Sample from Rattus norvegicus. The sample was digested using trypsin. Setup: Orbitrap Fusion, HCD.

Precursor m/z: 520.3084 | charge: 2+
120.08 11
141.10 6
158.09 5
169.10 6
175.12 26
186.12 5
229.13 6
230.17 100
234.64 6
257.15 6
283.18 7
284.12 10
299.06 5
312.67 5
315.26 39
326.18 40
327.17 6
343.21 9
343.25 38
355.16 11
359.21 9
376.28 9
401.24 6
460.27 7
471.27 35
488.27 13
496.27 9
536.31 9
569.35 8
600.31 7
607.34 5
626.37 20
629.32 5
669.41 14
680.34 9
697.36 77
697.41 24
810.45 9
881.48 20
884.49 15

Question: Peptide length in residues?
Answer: It contains 8 residues.

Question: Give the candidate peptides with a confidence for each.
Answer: (+229.16)-LPEGAPAR (firm, 99%)

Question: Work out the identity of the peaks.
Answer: 141.10 AP-CO internal | 158.09 y1-NH3 | 169.10 AP internal | 175.12 y1 | 229.13 y2-NH3 | 230.17 tag ion | 284.12 PEG internal | 315.26 a1 | 326.18 y3-NH3 | 343.21 y3 | 343.25 b1 | 355.16 PEGA internal | 471.27 y5 | 569.35 b3 | 600.31 y6 | 626.37 b4 | 669.41 a5 | 680.34 y7-NH3 | 697.36 y7 | 697.41 b5

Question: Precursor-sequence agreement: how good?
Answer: The theoretical value, m/z 520.3085, yields a relative error of -0.2 ppm.

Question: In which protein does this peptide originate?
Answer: Kelch repeat and BTB domain containing 11 (Kbtbd11, D4A5J1), residues 349 to 356.